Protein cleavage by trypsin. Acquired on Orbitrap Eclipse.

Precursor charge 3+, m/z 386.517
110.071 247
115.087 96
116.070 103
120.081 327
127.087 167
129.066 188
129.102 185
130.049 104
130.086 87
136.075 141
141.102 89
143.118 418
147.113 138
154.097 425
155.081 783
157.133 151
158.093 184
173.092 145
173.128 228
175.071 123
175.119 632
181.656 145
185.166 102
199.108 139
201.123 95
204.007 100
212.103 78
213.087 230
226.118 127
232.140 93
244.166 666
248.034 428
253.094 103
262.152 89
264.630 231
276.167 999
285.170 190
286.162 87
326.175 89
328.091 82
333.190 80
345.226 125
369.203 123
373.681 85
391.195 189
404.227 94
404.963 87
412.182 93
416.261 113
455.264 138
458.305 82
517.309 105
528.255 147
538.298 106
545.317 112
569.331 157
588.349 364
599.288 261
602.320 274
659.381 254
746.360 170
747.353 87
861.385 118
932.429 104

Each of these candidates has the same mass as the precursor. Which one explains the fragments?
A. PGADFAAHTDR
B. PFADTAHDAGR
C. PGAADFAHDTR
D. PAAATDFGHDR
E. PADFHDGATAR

The answer is C.

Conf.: firm
Explained peaks: 110.07 (imm(H)), 120.08 (imm(F)), 127.09 (a2), 155.08 (b2), 158.09 (y1-NH3), 175.12 (y1), 226.12 (b3), 264.63 (y4²⁺), 276.17 (y2), 373.68 (y6²⁺), 391.20 (y3), 412.18 (b5), 528.26 (y4), 599.29 (y5), 746.36 (y6), 861.39 (y7), 932.43 (y8)